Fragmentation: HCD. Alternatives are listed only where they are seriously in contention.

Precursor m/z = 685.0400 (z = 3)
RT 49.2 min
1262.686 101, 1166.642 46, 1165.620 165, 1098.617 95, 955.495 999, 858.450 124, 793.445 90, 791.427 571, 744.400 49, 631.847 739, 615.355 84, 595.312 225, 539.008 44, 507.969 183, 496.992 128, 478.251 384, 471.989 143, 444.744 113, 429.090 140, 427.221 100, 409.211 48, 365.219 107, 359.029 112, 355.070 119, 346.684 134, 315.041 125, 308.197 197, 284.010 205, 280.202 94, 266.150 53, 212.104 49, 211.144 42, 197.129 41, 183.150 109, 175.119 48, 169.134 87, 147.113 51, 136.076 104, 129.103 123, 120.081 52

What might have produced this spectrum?
* PLSEPAPVPPIPNEQQLAR - high

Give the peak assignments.
169.134 = internal PV-CO; 175.119 = y1; 183.150 = a2; 197.129 = internal PV; 211.144 = b2; 212.104 = internal PN; 266.150 = internal PAP; 308.197 = internal PPI; 365.219 = internal PAPV; 409.211 = b4-H2O; 427.221 = b4; 478.251 = y8^2; 595.312 = b6; 615.355 = y5; 631.847 = y11^2; 744.400 = y6; 791.427 = b8; 858.450 = y7; 955.495 = y8; 1098.617 = b11; 1165.620 = y10; 1262.686 = y11